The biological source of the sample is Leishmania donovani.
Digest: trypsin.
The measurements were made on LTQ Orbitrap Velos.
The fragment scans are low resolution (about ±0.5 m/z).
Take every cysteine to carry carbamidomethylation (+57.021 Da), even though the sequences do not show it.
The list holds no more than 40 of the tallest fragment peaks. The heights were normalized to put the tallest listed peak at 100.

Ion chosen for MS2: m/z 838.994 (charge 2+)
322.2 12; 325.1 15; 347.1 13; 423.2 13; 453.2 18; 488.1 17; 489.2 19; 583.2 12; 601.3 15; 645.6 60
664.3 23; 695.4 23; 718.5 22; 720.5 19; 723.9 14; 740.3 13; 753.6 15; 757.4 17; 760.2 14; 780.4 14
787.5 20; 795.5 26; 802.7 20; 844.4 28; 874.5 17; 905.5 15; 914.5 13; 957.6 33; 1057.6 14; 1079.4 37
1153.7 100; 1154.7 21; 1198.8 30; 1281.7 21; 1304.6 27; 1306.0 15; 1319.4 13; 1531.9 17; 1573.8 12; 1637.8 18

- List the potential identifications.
  1) APVQQPVLGWLDLLK: 99%

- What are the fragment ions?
  488.1 [y4]; 601.3 [y5]; 720.5 [b7]; 787.5 [y6]; 844.4 [y7]; 957.6 [y8]; 1153.7 [y10]; 1154.7 [y10 13C]; 1281.7 [y11]; 1304.6 [b12]

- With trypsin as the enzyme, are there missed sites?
  Missed sites: 0.

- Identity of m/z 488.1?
  That peak, m/z 488.1, is y4: the last 4 residues (DLLK), charge 1+.

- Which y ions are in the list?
  y4, y5, y6, y7, y8, y10 and y11.